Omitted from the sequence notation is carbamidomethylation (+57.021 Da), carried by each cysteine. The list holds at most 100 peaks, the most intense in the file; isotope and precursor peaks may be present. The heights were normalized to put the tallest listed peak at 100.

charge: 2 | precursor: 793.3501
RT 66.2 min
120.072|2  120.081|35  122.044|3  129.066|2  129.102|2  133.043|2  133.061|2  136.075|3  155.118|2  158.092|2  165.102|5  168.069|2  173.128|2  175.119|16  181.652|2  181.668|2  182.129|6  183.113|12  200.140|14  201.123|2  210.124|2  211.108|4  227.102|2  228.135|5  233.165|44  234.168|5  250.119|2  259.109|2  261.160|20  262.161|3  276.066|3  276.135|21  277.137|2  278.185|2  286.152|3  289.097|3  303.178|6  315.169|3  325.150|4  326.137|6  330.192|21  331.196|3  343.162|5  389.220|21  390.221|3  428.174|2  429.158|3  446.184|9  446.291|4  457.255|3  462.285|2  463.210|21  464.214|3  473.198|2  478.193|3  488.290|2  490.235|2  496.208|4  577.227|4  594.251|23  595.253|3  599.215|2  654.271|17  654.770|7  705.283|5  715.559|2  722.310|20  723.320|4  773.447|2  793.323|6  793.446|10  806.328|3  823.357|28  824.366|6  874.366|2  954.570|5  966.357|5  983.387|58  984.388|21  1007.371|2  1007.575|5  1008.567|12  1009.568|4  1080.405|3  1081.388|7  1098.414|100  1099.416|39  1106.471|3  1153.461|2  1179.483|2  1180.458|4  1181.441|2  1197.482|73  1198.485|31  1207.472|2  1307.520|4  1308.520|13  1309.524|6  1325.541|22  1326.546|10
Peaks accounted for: 175.119 y1, 303.178 y2, 463.210 y3, 594.251 y4, 722.310 y5, 823.357 y6, 983.387 y7, 1098.414 y8, 1197.482 y9, 1325.541 y10, 261.160 b2, 389.220 b3, 488.290 b4, 158.092 y1-NH3, 286.152 y2-NH3, 446.184 y3-NH3, 577.227 y4-NH3, 705.283 y5-NH3, 806.328 y6-NH3, 966.357 y7-NH3, 1080.405 y8-H2O, 1081.388 y8-NH3, 1179.483 y9-H2O, 1180.458 y9-NH3, 1308.520 y10-NH3, 654.271 y10-H2O++, 1106.471 b9-NH3, 233.165 a2, 200.140 int QV-CO, 228.135 int QV, 276.066 int DC, 276.135 int FQ, 289.097 int CQ, 343.162 int QVD, 120.081 imm(F), 133.043 imm(C(cam)), 234.168 a2 iso1, 262.161 b2 iso1, 277.137 int FQ iso1, 390.221 b3 iso1, 464.214 y3 iso1, 595.253 y4 iso1, 654.770 y10-H2O++ iso1, 723.320 y5 iso1, 824.366 y6 iso1, 984.388 y7 iso1, 1099.416 y8 iso1, 1198.485 y9 iso1, 1309.524 y10-NH3 iso1, 1326.546 y10 iso1
Assignment: LFQVDCTQMCQR (almost certain)
Elemental formula: C64H104N20O21S3
Theoretical neutral mass: 1584.6847 Da
Mass error: +0.6 ppm
Intensity explained: 80%
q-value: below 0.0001
Observed mass: 1584.686 Da

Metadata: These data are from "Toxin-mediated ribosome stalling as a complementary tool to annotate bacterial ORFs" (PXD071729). Sample species: Mycobacterium tuberculosis H37Rv. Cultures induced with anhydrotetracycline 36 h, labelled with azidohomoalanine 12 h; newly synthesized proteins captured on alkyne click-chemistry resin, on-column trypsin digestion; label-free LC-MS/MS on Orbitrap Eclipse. Digestion: trypsin. The mass spectrometer was Orbitrap Eclipse.